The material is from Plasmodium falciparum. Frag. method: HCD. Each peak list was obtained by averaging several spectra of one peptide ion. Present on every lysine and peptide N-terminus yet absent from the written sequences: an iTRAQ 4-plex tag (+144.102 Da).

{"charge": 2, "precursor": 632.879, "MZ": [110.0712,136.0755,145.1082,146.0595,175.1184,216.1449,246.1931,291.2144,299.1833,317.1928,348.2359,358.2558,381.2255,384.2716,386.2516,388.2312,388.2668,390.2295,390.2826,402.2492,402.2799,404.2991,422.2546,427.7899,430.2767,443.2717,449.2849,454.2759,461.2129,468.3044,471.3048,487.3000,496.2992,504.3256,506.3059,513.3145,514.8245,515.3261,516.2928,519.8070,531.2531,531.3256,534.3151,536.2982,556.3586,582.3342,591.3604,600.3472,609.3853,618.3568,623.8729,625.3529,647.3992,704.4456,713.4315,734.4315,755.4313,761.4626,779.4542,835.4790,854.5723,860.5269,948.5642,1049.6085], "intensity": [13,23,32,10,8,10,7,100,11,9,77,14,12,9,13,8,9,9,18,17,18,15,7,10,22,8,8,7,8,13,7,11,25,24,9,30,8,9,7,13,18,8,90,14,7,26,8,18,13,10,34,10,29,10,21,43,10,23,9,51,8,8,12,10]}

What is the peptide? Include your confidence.
ATITSLWGK
Estimated confidence: very high
Other contenders: n/a

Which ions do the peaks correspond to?
y1 at 291.21, y2 at 348.24, y3 at 534.32, y4 at 647.40, y5 at 734.43, y6 at 835.48, y7 at 948.56, y8 at 1049.61, b1 at 216.14, b2 at 317.19, b3 at 430.28, b4 at 531.33, b5 at 618.36, b2-H2O at 299.18, b4-H2O at 513.31, b5-H2O at 600.35, b6-H2O at 713.43, a3 at 402.28, precursor-H2O 2+ at 623.87, cleaved tag at 145.11

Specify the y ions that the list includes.
y1, y2, y3, y4, y5, y6, y7 and y8.

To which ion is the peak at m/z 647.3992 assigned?
m/z: 647.3992 | Ion: y4 | Description: the last 4 residues (LWGK), charge 1+